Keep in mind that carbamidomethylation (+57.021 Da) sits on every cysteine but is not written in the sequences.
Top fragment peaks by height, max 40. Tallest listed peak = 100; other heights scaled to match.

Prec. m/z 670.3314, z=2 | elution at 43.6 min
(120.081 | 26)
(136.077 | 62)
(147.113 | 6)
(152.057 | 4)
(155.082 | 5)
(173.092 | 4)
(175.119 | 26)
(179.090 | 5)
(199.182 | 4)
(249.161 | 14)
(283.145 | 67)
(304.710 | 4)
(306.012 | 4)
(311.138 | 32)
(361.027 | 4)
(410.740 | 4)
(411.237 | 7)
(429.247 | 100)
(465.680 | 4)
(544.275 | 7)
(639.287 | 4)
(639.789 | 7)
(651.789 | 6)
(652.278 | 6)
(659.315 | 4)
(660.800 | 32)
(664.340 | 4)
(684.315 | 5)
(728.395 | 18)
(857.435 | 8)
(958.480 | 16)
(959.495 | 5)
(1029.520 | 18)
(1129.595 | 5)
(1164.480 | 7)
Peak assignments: 147.113 y1+, 429.247 y5+, 544.275 y6+, 728.395 y8+, 857.435 y9+, 958.480 y10+, 1029.520 y11+, 311.138 b2+, 283.145 a2+, 155.082 int PG, 173.092 int AT, 120.081 F immonium, 136.077 Y immonium
Call: YFATEAIDPGAGK
Conf.: very high
Calculated mass: 1338.6456 Da
Error: +2.0 ppm
Share of listed intensity explained: 69%
Backbone bonds with an ion: 7 of 12
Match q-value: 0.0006
Organism: Brucella abortus
Order not shown by the fragments: Y1-F2, A6-I7, P9-G12

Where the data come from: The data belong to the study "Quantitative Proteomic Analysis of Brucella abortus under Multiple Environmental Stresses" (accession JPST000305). Sample organism: Brucella abortus. Cells were washed, sonicated in lysis buffer, then proteins were reduced, alkylated and trypsin-digested in solution. Nano-LC C18, 195 min gradient, Q Exactive HF, data-dependent top-15 HCD, label-free quantification with Proteome Discoverer/SEQUEST. Sample conditions: strain: 104-M; material: cells. The enzyme used for digestion was trypsin.